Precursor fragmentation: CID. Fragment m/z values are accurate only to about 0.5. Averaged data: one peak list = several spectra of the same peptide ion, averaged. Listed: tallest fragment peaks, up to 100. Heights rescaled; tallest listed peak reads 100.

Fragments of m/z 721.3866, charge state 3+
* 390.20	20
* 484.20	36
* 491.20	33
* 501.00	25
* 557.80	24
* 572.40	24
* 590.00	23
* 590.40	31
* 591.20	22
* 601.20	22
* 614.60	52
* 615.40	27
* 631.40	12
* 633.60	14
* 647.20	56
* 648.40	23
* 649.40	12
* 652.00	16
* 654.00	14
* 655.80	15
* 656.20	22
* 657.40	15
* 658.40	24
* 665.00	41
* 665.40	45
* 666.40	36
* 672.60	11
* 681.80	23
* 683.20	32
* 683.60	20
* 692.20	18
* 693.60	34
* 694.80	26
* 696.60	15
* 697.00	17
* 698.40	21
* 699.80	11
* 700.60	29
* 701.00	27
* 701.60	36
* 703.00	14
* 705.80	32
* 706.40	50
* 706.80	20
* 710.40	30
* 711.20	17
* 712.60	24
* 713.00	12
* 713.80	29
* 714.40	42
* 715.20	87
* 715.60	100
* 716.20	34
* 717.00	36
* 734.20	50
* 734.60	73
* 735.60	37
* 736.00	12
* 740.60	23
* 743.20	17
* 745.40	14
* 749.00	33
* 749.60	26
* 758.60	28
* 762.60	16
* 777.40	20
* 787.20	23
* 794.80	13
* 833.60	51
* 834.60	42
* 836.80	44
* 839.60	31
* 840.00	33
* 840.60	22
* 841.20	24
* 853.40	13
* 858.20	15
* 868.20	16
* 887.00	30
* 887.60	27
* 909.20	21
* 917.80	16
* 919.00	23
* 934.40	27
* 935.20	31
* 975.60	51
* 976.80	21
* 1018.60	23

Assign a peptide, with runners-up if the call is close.
- VLDRPGPPEGPLTVSGVTNEK [almost certain, 99%]

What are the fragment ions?
390.20  y3
484.20  b4
491.20  y4
590.40  y5
601.20  y12++
647.20  y6
665.40  b13++
714.40  y14++
715.20  b14++
734.20  y7
758.60  b15++
787.20  b16++
833.60  y8
836.80  b17++
840.00  y17++
887.00  b18++
934.40  y9
975.60  y19++
1018.60  b10

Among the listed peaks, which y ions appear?
y3, y4, y5, y6, y7, y8, y9, y12, y14, y17 and y19.